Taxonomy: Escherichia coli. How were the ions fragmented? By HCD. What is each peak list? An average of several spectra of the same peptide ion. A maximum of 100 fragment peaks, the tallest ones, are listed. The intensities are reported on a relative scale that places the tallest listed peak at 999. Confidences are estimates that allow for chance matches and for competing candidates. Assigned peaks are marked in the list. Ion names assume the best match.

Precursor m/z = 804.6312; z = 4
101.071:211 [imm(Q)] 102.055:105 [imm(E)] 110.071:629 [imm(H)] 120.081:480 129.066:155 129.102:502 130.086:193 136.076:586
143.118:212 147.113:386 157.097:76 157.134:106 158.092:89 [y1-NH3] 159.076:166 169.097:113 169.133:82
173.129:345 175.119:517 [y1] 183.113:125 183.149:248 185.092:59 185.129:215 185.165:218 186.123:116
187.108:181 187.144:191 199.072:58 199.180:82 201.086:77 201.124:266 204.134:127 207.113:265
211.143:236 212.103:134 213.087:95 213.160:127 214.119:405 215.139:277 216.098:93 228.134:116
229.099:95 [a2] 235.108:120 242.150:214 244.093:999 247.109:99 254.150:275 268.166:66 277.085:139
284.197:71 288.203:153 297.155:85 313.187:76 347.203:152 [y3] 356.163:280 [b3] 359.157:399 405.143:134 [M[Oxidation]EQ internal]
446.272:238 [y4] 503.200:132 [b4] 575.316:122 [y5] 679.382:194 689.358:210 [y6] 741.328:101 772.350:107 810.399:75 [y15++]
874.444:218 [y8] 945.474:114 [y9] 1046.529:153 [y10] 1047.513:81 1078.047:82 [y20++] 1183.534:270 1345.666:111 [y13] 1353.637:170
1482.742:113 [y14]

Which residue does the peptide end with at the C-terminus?
Residue: arginine (R).

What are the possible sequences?
C[Pyro-carbamidomethyl]LVM[Oxidation]EQMGLVVEAHHHEVATAGQNEVATR (fairly confident) / C[Pyro-carbamidomethyl]LVMEQM[Oxidation]GLVVEAHHHEVATAGQNEVATR (doubtful)

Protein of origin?
Glutamine synthetase (glnA, P0A9C5), residues 197 to 225.

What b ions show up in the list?
b3 and b4.